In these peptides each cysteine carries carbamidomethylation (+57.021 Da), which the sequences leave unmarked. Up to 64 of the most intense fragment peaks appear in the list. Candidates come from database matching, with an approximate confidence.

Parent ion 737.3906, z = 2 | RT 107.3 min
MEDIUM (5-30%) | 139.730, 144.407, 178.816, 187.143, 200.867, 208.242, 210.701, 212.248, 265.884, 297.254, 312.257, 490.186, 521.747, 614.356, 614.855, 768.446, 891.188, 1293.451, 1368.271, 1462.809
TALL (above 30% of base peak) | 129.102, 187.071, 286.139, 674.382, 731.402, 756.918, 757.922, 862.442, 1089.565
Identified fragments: y6 (674.38), y7 (731.40), y8 (862.44), y11 (1089.57), b2 (187.07), b3 (286.14)
Proposed peptide: DAVVGAVMGGVELTR (highly likely)
Modifications: none
Formula: C62H108N18O21S
Monoisotopic mass: 1472.7657 Da
Precursor mass error: +0.6 ppm
Matched intensity: 36%
Backbone bonds with an ion: 6 of 14
Neutral mass: 1472.767 Da

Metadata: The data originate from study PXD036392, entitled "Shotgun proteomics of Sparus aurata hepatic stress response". Species sampled: Sparus aurata. Sample details: material: liver; trial: overcrowding; time: 54 days. The sample was digested using trypsin. Acquisition instrument: Q Exactive.